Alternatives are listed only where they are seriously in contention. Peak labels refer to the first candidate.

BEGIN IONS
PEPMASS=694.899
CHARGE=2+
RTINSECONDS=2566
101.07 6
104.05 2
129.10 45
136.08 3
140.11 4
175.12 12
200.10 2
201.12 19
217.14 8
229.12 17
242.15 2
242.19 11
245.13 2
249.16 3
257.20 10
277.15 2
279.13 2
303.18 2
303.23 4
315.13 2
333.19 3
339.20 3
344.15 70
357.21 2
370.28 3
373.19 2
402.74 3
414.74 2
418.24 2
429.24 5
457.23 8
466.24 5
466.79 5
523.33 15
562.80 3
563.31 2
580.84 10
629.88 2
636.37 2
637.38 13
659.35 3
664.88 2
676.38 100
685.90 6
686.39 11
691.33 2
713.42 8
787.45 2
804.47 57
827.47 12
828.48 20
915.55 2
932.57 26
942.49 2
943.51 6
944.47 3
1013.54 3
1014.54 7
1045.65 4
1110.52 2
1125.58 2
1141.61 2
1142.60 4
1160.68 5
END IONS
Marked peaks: imm Q at 101.07 | imm Y at 136.08 | y1 at 175.12 | a2 at 201.12 | b2 at 229.12 | int LK at 242.19 | int IY-CO at 249.16 | int KK at 257.20 | int IY at 277.15 | y2 at 303.18 | b3 at 344.15 | b6²⁺ at 357.21 | int LKK at 370.28 | y6²⁺ at 402.74 | a4 at 429.24 | b4 at 457.23 | y3 at 466.24 | y7²⁺ at 466.79 | y8²⁺ at 523.33 | y9²⁺ at 580.84 | y10²⁺ at 637.38 | y5-NH3 at 659.35 | y5 at 676.38 | prec-H2O²⁺ at 685.90 | prec-NH3²⁺ at 686.39 | b6 at 713.42 | y6-NH3 at 787.45 | y6 at 804.47 | y7-NH3 at 915.55 | y7 at 932.57 | y8 at 1045.65 | y9 at 1160.68
Peptide call: DLDLKKPIYQR
How sure: almost certain, 99%
Modified residues: none; Elemental formula: C63H105N17O18

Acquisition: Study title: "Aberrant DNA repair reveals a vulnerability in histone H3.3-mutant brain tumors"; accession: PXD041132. The sample was taken from Homo sapiens. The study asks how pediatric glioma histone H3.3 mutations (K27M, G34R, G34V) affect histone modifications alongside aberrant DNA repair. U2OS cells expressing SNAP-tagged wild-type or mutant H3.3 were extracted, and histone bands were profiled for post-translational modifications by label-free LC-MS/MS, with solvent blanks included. Enzyme used for proteolysis: trypsin. Mass spectrometer: Q Exactive HF. Fragmentation method: HCD.